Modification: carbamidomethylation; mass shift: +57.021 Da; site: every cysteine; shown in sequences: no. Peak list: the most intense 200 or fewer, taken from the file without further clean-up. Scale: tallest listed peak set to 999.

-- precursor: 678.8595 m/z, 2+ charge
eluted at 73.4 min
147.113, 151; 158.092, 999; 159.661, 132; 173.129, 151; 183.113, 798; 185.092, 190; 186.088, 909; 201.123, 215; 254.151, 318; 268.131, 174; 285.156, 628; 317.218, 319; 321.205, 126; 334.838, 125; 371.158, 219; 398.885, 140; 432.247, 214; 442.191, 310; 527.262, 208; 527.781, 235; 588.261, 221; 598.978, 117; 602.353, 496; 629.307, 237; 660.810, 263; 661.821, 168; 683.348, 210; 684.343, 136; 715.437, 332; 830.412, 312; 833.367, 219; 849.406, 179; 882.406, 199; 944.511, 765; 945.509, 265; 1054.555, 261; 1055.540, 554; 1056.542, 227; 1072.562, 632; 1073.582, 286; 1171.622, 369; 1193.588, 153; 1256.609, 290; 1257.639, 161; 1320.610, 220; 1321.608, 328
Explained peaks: 147.113 y1, 317.218 y3, 432.247 y4, 602.353 y6, 715.437 y7, 944.511 y9, 1072.562 y10, 1171.622 y11, 186.088 b2, 285.156 b3, 527.262 b5, 1054.555 y10-H2O, 1055.540 y10-NH3, 527.781 y10-H2O²⁺, 268.131 b3-NH3, 1193.588 b12-NH3, 158.092 a2, 945.509 y9 13C, 1056.542 y10-NH3 13C
First choice: NAVQNDLGLDGIK
Match confidence: 0.99
Competing matches: n/a
Molecular formula: C57H97N17O21
Monoisotopic mass: 1355.7045 Da
Mass error: -0.0 ppm
Protein: Uncharacterized protein (BV898_00054, A0A1W0XEX9)
Residues: 214-226
Protein's organism: Hypsibius exemplaris
Order taken from the database: N1-A2, G8-L9, G11-I12

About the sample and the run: Species listed for the study: Ramazzottius varieornatus and Hypsibius exemplaris. Experimental condition: material: storage cells; treatment: starved 48 h. enzyme=trypsin. Acquisition details: instrument Orbitrap Exploris 480, fragmentation HCD.